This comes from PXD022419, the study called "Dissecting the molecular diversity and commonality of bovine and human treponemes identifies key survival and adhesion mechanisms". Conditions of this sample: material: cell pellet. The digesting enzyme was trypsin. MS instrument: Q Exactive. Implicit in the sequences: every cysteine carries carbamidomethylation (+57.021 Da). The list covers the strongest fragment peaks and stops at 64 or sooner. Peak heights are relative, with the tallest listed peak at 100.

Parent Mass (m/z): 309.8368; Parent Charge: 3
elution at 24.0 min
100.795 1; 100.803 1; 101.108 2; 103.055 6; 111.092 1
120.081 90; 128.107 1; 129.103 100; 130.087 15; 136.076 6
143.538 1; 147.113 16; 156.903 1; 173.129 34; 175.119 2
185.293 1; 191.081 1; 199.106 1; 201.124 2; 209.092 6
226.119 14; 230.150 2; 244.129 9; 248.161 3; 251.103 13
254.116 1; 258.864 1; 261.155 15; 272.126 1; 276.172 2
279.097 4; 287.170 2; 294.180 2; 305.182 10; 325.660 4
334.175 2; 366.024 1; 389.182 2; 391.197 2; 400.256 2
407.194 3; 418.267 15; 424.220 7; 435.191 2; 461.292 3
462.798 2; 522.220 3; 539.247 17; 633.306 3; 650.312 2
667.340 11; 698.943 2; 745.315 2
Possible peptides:
1. LFKDYNK: 99%
Calculated monoisotopic mass: 926.4862 Da; Precursor error: +2.6 ppm; Intensity explained: 71%; Bonds covered: 5 of 6; Protein: Outer membrane protein beta-barrel domain-containing protein (HMPREF9195_01888, A0AA87NTM2); Neutral mass: 926.489 Da
Fragment matches:
mz,ion
101.108,Imm-K
120.081,Imm-F
129.103,y(1)-H2O+
130.087,y(1)-NH3+
136.076,Imm-Y
147.113,y(1)+
244.129,y(2)-NH3+
251.103,int(DY-CO)
261.155,b(2)+
276.172,int(FK)
279.097,int(DY)
325.660,b(5)-NH3++
334.175,b(5)++
391.197,b(6)++
407.194,y(3)-NH3+
424.220,y(3)+
522.220,y(4)-NH3+
539.247,y(4)+
650.312,b(5)-NH3+
667.340,b(5)+